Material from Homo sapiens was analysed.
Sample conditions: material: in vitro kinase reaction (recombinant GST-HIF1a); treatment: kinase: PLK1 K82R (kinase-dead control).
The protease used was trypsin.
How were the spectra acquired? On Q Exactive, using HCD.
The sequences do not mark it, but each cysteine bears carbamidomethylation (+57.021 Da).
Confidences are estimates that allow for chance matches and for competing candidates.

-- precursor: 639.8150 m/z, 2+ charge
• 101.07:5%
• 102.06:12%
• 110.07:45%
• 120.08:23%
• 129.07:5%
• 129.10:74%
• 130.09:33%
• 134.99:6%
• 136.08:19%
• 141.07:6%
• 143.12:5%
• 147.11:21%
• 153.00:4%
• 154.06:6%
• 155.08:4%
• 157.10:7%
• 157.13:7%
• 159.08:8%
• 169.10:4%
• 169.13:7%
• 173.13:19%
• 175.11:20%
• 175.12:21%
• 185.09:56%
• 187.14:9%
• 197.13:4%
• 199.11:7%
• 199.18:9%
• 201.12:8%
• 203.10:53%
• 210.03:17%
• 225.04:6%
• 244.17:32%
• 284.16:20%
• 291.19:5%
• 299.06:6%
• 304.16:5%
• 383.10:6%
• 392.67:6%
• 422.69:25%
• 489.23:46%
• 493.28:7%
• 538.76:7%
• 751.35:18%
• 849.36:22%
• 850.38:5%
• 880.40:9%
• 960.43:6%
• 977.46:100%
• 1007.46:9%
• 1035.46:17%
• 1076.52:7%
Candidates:
* TTVPEEELNPK and a sodium ion in place of a proton (+21.982 Da), position not fixed by the fragments, 90%
Protein: Hypoxia-inducible factor 1-alpha (HIF1A, Q16665); Protein positions: 699-709; Organism: Homo sapiens; Precursor neutral mass: 1277.615 Da
Labelled peaks:
| m/z | ion |
|---|---|
| 977.46 | y8 |
| 129.10 | y1-H2O |
| 185.09 | b2-H2O |
| 203.10 | b2 |
| 489.23 | y8^2 |
| 130.09 | y1-NH3 |
| 244.17 | y2 |
| 147.11 | y1 |
| 284.16 | b3-H2O |
| 175.11 | a2 |
| 173.13 | int TV-CO |
| 751.35 | y6 |
| 1035.46 | b9 |
| 102.06 | Imm-E |
| 1007.46 | a9 |
| 880.40 | y7 |
| 201.12 | int TV |
| 538.76 | y9^2 |
| 169.13 | int VP-CO |
| 1076.52 | y9 |
| 960.43 | y8-NH3 |
| 197.13 | int VP |